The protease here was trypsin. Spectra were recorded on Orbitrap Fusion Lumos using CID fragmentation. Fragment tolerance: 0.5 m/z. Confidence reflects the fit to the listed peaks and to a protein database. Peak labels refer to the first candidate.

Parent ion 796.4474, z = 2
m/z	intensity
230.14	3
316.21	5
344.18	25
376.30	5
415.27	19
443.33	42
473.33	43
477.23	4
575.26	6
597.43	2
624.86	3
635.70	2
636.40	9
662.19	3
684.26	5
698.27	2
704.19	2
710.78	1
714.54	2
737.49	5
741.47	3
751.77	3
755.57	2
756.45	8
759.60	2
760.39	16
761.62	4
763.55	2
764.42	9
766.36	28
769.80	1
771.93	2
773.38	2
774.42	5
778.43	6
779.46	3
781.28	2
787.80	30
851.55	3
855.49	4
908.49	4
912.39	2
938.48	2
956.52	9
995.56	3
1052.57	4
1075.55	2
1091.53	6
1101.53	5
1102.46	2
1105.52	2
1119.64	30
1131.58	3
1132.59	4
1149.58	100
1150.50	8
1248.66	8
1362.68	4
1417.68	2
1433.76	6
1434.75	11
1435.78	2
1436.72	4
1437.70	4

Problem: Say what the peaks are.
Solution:
- 316.21: a(1)
- 344.18: b(1)
- 376.30: y(1)
- 415.27: a(2)
- 443.33: b(2)
- 473.33: y(2)
- 575.26: y(9)++
- 624.86: y(10)++
- 636.40: y(3)
- 684.26: b(5)
- 737.49: y(4)
- 741.47: b(6)
- 787.80: prec-H2O++
- 851.55: y(5)
- 855.49: b(7)
- 908.49: y(6)
- 938.48: b(8)-H2O
- 956.52: b(8)
- 995.56: y(7)
- 1052.57: y(8)
- 1091.53: a(9)
- 1101.53: b(9)-H2O
- 1119.64: b(9)
- 1131.58: y(9)-H2O
- 1132.59: y(9)-NH3
- 1149.58: y(9)
- 1150.50: y(9) 13C
- 1248.66: y(10)

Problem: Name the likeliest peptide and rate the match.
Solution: (+229.16)-NVPGSGNTYPK(+229.16)
Match confidence: 0.99

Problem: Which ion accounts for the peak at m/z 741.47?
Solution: The ion b(6) accounts for m/z 741.47: the first 6 residues (NVPGSG), charge 1+.

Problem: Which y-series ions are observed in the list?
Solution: y1, y2, y3, y4, y5, y6, y7, y8, y9 and y10.

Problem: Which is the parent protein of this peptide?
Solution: PAT complex subunit CCDC47 (CCDC47, Q96A33), residues 364 to 374.